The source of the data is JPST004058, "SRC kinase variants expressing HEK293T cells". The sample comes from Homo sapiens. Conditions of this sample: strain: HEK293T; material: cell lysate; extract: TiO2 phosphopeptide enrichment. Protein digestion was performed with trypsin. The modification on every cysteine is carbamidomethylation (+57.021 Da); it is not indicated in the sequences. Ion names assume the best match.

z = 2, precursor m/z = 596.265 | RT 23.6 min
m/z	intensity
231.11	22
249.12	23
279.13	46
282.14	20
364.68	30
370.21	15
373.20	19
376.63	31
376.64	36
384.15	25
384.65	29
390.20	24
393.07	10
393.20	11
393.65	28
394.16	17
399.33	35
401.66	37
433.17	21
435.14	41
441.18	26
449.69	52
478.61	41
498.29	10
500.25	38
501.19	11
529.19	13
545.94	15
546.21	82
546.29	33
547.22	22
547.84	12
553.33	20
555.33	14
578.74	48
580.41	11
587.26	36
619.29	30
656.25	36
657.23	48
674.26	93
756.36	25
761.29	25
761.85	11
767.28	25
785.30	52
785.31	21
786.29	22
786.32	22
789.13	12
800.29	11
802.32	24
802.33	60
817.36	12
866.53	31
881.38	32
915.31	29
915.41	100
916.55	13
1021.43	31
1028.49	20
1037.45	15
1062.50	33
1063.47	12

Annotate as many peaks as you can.
546.21: y3 +QY(ph)R | 674.26: y4 +Q | 802.32: y5 +Q | 401.66: y5²⁺ | 915.41: y6 +L | 390.20: b3 +EFL | 529.19: y3-NH3 | 656.25: y4-H2O | 657.23: y4-NH3 | 785.30: y5-NH3 | 449.69: y6-NH3²⁺ | 500.25: b4-H2O | 756.36: b6-H2O | 249.12: a2 | 587.26: precursor-H2O²⁺

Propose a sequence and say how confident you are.
EFLQQQY(ph)R (very strong)

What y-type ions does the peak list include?
y3, y4, y5 and y6.